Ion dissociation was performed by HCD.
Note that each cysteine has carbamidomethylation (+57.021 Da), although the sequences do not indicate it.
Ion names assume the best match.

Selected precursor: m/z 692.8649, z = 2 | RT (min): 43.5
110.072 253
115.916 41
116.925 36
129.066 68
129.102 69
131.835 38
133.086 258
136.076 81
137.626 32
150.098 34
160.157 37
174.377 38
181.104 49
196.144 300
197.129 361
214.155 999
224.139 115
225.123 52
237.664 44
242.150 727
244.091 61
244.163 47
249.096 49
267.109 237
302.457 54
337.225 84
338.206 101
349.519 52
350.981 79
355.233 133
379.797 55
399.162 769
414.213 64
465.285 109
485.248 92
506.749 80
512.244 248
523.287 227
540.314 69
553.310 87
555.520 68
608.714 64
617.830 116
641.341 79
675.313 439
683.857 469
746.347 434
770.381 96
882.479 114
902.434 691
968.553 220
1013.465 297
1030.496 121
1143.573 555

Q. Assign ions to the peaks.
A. y3 +HEN 399.162, y4 +L 512.244, y5 +Y 675.313, y6 +A 746.347, y8 +GV 902.434, y9 +Q 1030.496, y10 +L 1143.573, b2 +QI 242.150, b3 +L 355.233, b5 +QG 540.314, y2-H2O 244.091, y9-NH3 1013.465, y9-H2O++ 506.749, b2-H2O 224.139, b2-NH3 225.123, b3-H2O 337.225, b3-NH3 338.206, b4-H2O 465.285, b5-NH3 523.287, b9-H2O 968.553, b10-H2O++ 553.310, b11-H2O++ 617.830, a2 214.155, parent-H2O++ 683.857, int HE-H2O 249.096, int HE 267.109, int YLH 414.213, int AYLH 485.248, imm H 110.072, imm Y 136.076

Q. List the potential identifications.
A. QILQGVAYLHEN (secure)

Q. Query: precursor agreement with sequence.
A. The computed m/z is 692.8646; the error is therefore +0.4 ppm.